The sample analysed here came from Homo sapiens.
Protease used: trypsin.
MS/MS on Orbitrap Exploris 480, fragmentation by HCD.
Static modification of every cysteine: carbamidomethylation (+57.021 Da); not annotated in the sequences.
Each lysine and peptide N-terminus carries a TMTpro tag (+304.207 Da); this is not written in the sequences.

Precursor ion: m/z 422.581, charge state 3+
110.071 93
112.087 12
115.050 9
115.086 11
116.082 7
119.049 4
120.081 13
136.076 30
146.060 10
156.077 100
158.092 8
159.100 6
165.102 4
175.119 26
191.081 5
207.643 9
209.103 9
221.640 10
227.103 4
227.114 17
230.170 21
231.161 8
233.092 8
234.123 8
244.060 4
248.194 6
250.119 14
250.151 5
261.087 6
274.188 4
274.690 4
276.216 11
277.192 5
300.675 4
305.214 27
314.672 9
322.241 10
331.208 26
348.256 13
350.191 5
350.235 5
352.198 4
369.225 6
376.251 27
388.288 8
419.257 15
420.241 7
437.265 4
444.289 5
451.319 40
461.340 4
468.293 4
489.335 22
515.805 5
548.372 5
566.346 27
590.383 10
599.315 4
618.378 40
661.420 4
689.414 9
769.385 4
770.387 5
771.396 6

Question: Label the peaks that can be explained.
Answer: 110.07 Imm-H | 112.09 Imm-R-NH3 | 158.09 y1-NH3 | 175.12 y1 | 221.64 b1²⁺ | 250.15 b2²⁺ | 305.21 whole tag | 314.67 b3²⁺ | 350.19 b4²⁺ | 352.20 y3-NH3 | 369.23 y3 | 468.29 y4

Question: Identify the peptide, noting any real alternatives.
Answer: HGEAVVPPR
Match confidence: confident, 99%

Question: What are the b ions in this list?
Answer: b1, b2, b3 and b4.

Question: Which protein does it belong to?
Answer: E1A-binding protein p400 (EP400, Q96L91), residues 2307 to 2315.

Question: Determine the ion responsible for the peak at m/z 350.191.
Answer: The identity of the m/z 350.191 peak is b4²⁺: the first 4 residues (HGEA), charge 2+.

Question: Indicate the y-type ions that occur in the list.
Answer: y1, y3 and y4.